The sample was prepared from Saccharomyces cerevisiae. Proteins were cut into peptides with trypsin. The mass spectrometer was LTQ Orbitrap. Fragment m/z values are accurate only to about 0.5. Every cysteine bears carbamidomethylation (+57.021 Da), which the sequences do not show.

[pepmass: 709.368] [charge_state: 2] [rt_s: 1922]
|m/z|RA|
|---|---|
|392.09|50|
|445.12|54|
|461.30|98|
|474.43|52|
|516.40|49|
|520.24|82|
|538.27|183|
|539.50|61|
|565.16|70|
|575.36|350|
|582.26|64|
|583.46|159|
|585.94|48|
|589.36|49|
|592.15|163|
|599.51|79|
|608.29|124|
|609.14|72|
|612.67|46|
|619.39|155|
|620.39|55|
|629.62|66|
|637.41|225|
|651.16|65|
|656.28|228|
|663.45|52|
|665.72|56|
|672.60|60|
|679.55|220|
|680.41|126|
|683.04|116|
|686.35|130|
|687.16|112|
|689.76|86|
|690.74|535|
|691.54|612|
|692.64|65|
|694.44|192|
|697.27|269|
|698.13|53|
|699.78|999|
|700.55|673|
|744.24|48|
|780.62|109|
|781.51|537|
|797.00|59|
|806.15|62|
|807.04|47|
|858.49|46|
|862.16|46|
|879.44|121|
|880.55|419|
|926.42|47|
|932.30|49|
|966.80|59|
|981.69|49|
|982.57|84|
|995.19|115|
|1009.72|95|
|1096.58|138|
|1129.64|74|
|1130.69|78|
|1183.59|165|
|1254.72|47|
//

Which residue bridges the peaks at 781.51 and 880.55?
The residue matching the gap of 99.04 is valine (V), residue mass 99.07.

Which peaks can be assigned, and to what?
694.44 = y(6); 781.51 = y(7); 880.55 = y(8); 1009.72 = y(9); 1096.58 = y(10); 1183.59 = y(11); 1254.72 = y(12); 538.27 = b(5); 637.41 = b(6); 583.46 = y(11)-H2O++; 520.24 = b(5)-H2O

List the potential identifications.
YASSEVSLNNTVK(+6.02) [99%]

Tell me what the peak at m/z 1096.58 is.
The peak at m/z 1096.58 is assigned to y(10), which represents the last 10 residues (SEVSLNNTVK), charge 1+.

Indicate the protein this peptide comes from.
Midasin (MDN1, Q12019), residues 3357 to 3369.

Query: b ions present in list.
b5 and b6.